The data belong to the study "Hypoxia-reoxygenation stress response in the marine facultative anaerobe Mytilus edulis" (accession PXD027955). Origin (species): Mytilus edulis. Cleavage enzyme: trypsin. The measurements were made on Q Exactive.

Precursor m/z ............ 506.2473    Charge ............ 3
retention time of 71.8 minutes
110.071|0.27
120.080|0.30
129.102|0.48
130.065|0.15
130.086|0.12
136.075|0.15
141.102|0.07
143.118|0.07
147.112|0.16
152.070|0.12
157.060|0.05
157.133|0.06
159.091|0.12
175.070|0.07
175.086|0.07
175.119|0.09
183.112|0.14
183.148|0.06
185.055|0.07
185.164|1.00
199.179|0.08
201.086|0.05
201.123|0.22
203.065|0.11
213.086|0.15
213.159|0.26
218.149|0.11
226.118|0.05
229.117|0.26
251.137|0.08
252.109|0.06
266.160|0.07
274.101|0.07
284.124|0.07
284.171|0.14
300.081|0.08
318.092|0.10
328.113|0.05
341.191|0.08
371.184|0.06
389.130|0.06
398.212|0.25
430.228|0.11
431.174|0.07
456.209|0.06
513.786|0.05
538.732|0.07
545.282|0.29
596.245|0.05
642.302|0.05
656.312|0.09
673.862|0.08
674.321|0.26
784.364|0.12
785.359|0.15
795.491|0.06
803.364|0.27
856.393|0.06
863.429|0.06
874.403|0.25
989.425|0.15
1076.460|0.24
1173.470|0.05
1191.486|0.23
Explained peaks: y(1) +K at 147.112, y(2) +H at 284.171, y(3) +G at 341.191, y(4) +G at 398.212, y(5) +F at 545.282, y(6) +E at 674.321, y(7) +E at 803.364, y(8) +A at 874.403, y(9) +D at 989.425, y(10) +S at 1076.460, y(10)++ at 538.732, y(11) +D at 1191.486, y(11)++ at 596.245, b(2) +LV at 213.159, y(1)-H2O at 129.102, y(1)-NH3 at 130.086, y(2)-H2O at 266.160, y(6)-H2O at 656.312, y(7)-H2O at 785.359, y(8)-H2O at 856.393, y(11)-H2O at 1173.470, a(2) at 185.164, internal DS-CO at 175.070, internal DS-H2O at 185.055, internal AE at 201.086, internal LD-CO at 201.123, internal DS at 203.065, internal LD at 229.117, internal GGH at 252.109, internal SDA at 274.101, internal DSD-H2O at 300.081, internal DSD at 318.092, internal DSDA at 389.130, internal LDSD at 431.174, imm. H at 110.071, imm. F at 120.080
Likeliest peptide: LVLDSDAEEFGGHK - near certain, 99%
PTMs: none
Molecular formula: C66H101N17O24
Calculated mass: 1515.7205 Da
Precursor mass error: -0.3 ppm
Explained intensity: 73%
Backbone bonds with an ion: 12 of 13
From protein: 1,4-alpha-glucan branching enzyme (MEDL_23370, A0A8S3RKR2)
Protein positions: 637-650
Protein's organism: Mytilus edulis
Order not shown by the fragments: L1-V2